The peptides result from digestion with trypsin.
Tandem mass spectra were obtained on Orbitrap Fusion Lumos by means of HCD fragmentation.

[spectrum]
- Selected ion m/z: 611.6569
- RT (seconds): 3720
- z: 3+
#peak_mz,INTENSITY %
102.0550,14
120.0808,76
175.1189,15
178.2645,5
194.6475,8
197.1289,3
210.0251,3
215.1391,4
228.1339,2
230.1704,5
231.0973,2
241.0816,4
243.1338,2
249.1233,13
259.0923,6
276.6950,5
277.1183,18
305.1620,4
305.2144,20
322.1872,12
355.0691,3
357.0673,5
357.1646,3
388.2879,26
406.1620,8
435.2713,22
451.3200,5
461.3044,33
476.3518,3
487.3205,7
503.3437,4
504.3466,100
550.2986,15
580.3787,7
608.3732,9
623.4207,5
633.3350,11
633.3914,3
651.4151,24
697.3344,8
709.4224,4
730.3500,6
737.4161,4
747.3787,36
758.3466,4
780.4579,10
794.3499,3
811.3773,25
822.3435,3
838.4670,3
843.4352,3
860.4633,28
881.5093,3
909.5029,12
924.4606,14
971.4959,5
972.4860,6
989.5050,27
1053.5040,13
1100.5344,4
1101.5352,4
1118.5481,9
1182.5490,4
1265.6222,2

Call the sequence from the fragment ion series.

At charge 3+, a precursor m/z of 611.6569 gives a neutral mass of 1831.949 Da.

Take water plus a proton (19.018) as the start and read the y series from the C-terminus:
y1 175.1189: +156.1011 = R
y2 322.1872: +147.0683 = F
y3 435.2713: +113.0841 = L/I
y4 550.2986: +115.0273 = D
y5 697.3344: +147.0358 = M(+15.99)
y6 811.3773: +114.0429 = N
y7 924.4606: +113.0833 = L/I
y8 1053.5040: +129.0434 = E
y9 1182.5490: +129.0450 = E
Delta mass, final y ion to intact peptide (MH+): 650.41 = an unresolved gap

b series read N-terminus first; origin at a proton (1.007):
b2 504.3466: +503.3393 = a gap that may be A + K(+304.21) (this step gives no order)
b3 651.4151: +147.0685 = F
b4 780.4579: +129.0428 = E
b5 909.5029: +129.0450 = E

Partial sequence: [503.3393 Da]FEELNM[+15.9949]DLFR. L is written for L/I.

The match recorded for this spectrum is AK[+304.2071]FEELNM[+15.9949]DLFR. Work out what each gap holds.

- AK[+304.2071]: calculated 503.339, observed 503.3393
The whole peptide comes to 1831.946 Da, against 1831.949 measured.

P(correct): 99%
Ion assignments: imm(E) = 102.0550, imm(F) = 120.0808, y1+ = 175.1189, internal-EL-CO = 215.1391, internal-LN = 228.1339, internal-EE-CO = 231.0973, internal-EE-H2O = 241.0816, internal-EL = 243.1338, internal-FE-CO = 249.1233, internal-EE = 259.0923, internal-FE = 277.1183, y2-NH3+ = 305.1620, intact tag = 305.2144, y2+ = 322.1872, internal-FEE = 406.1620, y3+ = 435.2713, a2+ = 476.3518, b2-NH3+ = 487.3205, b2+ = 504.3466, y4+ = 550.2986, internal-K[+304.2071]F = 580.3787, a3+ = 623.4207, b8-H2O++ = 633.3350, b3+ = 651.4151, y5+ = 697.3344, internal-K[+304.2071]FE = 709.4224, b10-H2O++ = 747.3787, b4+ = 780.4579, y6-NH3+ = 794.3499, y6+ = 811.3773, internal-K[+304.2071]FEE = 838.4670, y7-CH4SO+ = 860.4633, a5+ = 881.5093, b5+ = 909.5029, y7+ = 924.4606, y8-CH4SO+ = 989.5050, y8+ = 1053.5040, y9-CH4SO+ = 1118.5481, y9+ = 1182.5490, y10-CH4SO+ = 1265.6222